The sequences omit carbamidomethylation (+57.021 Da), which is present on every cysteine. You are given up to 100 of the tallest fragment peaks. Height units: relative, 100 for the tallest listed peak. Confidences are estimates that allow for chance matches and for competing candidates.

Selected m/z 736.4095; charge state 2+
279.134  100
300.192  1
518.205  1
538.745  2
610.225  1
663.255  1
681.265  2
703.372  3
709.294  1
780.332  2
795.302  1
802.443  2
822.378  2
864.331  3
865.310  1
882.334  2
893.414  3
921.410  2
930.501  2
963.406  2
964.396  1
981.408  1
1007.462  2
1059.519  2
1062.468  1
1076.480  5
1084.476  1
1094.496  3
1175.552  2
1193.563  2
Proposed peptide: SVILEQVSN(+0.98)GVAVR (favoured, 75%)
Precursor neutral mass: 1470.804 Da
Assigned peaks:
  300.192 b3
  703.372 y7
  802.443 y8
  930.501 y9

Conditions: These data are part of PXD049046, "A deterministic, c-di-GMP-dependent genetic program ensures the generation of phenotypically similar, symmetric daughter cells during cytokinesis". Organism of origin: Myxococcus xanthus. The study asks how the diguanylate cyclase DmxA is recruited to the cell division site in Myxococcus xanthus and how its cytokinesis-timed c-di-GMP burst yields phenotypically similar daughter cells. Proximity labelling with miniTurbo-tagged baits (DmxA, FtsK) versus an sfGFP-miniTurbo control was used in cephalexin-treated cells to find divisome partners. Sample conditions: material: cells; treatment: biotin 100 µM and cephalexin 35 µg/ml; time: 4 h; medium: 1% CTT liquid medium; extract: streptavidin enrichment of biotinylated proteins, on-bead tryptic digest. Digestion was done with trypsin. Mass spectrometer: Orbitrap Exploris 480. Fragmentation method: HCD.